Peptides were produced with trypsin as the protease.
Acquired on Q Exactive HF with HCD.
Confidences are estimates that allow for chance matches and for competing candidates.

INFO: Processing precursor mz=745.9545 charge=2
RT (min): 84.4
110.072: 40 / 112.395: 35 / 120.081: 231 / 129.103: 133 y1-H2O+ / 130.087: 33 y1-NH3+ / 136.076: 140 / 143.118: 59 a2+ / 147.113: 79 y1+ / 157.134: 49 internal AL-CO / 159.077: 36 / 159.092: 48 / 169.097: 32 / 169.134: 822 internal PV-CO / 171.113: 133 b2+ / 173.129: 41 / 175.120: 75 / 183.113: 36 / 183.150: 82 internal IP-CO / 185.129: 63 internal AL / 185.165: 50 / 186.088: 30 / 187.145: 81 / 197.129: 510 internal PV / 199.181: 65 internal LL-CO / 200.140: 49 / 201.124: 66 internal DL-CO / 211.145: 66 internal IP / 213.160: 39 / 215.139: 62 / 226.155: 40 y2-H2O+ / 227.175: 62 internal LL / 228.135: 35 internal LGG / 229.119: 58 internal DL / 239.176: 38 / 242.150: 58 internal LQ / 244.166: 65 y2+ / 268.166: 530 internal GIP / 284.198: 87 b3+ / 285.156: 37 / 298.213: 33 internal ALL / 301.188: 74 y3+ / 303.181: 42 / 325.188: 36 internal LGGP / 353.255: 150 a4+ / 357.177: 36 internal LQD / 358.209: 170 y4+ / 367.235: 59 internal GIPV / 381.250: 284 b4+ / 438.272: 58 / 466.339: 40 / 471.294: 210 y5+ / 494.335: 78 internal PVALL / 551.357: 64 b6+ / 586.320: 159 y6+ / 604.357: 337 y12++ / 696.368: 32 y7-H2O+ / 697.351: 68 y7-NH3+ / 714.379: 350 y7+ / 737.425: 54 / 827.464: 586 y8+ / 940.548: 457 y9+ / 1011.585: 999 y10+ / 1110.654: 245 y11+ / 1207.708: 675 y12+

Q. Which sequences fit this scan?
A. {"IGIPVALLQDLGGPK": "confident, 99%"}

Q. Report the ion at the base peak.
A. m/z 1011.585 = y10+; the last 10 residues (ALLQDLGGPK), charge 1+.

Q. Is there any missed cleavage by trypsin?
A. No.